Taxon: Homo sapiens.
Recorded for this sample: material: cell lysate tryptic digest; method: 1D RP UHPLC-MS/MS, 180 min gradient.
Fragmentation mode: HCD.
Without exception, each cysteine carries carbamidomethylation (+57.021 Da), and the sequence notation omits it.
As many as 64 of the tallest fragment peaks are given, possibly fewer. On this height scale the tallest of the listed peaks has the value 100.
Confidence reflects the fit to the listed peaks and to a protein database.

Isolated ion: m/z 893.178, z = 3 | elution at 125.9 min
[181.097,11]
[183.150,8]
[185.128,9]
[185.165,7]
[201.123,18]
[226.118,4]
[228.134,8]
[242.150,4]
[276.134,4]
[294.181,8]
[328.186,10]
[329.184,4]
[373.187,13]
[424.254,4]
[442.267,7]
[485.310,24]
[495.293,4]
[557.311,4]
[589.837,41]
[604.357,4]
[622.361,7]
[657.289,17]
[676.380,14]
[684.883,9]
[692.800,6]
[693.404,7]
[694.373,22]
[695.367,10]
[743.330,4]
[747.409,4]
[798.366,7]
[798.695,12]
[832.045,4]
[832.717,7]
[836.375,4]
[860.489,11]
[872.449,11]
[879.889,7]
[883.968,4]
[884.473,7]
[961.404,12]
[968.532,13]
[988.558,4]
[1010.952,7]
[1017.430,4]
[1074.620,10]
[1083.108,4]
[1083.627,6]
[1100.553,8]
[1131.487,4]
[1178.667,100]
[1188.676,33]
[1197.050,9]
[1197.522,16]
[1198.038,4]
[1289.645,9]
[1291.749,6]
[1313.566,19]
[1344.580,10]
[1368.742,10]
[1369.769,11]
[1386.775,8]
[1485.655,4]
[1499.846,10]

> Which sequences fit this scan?
SLAGLAPHITLNPTIPLFQAHPQLK (prob. 99%)

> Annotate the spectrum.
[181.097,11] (?)
[183.150,8] (?)
[185.128,9] (internal LA)
[185.165,7] (?)
[201.123,18] (b2)
[226.118,4] (internal PQ)
[228.134,8] (internal LN)
[242.150,4] (internal QL)
[276.134,4] (internal FQ)
[294.181,8] (?)
[328.186,10] (?)
[329.184,4] (b4)
[373.187,13] (?)
[424.254,4] (b5-H2O)
[442.267,7] (b5)
[485.310,24] (y4)
[495.293,4] (b6-H2O)
[557.311,4] (internal PLFQA)
[589.837,41] (y10++)
[604.357,4] (?)
[622.361,7] (y5)
[657.289,17] (?)
[676.380,14] (y6-NH3)
[684.883,9] (b14-H2O++)
[692.800,6] (?)
[693.404,7] (y6)
[694.373,22] (?)
[695.367,10] (?)
[743.330,4] (?)
[747.409,4] (b8)
[798.366,7] (?)
[798.695,12] (?)
[832.045,4] (?)
[832.717,7] (?)
[836.375,4] (?)
[860.489,11] (b9)
[872.449,11] (?)
[879.889,7] (?)
[883.968,4] (?)
[884.473,7] (?)
[961.404,12] (?)
[968.532,13] (y8)
[988.558,4] (?)
[1010.952,7] (?)
[1017.430,4] (?)
[1074.620,10] (b11)
[1083.108,4] (y19++)
[1083.627,6] (?)
[1100.553,8] (?)
[1131.487,4] (?)
[1178.667,100] (y10)
[1188.676,33] (b12)
[1197.050,9] (?)
[1197.522,16] (?)
[1198.038,4] (?)
[1289.645,9] (?)
[1291.749,6] (y11)
[1313.566,19] (?)
[1344.580,10] (?)
[1368.742,10] (b14-H2O)
[1369.769,11] (b14-NH3)
[1386.775,8] (b14)
[1485.655,4] (?)
[1499.846,10] (b15)